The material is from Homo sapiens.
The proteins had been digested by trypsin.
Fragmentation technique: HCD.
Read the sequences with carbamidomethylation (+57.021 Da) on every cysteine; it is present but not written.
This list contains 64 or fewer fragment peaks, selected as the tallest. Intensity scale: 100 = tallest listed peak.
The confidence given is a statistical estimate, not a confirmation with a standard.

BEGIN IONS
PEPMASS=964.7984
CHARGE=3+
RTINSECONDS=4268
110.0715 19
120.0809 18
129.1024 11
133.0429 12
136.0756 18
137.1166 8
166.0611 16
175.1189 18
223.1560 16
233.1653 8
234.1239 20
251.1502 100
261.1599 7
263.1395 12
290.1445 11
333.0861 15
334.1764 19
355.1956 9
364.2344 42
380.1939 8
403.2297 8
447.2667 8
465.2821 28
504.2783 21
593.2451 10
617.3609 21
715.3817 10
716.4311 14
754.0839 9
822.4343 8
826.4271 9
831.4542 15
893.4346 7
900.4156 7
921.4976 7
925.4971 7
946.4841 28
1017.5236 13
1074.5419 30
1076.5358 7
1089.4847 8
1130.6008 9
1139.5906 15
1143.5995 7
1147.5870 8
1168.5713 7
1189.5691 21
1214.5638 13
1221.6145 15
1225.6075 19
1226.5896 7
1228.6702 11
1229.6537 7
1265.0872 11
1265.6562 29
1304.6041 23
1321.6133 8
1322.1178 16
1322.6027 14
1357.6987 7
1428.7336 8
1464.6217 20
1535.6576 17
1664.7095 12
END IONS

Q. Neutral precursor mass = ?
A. 2891.373 Da, which is the difference m/z − 1.00728 multiplied by 3.

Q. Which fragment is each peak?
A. 110.0715 immonium H, 120.0809 immonium F, 133.0429 immonium C(cam), 136.0756 immonium Y, 175.1189 y1, 223.1560 a2, 251.1502 b2, 263.1395 int(YV), 290.1445 y2, 355.1956 int(PEK), 364.2344 b3, 403.2297 y3, 447.2667 b4-H2O, 465.2821 b4, 504.2783 y4, 617.3609 y5, 716.4311 y6, 831.4542 y7, 946.4841 y8, 1017.5236 y9, 1074.5419 y10, 1189.5691 y11, 1214.5638 y21++, 1228.6702 b10, 1265.0872 y22++, 1304.6041 y12, 1321.6133 y23++, 1322.1178 y23++ iso1, 1464.6217 y13, 1535.6576 y14, 1664.7095 y15

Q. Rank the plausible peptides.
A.
  LHITPEKFYVEACDDGADDVLTIDR, 99%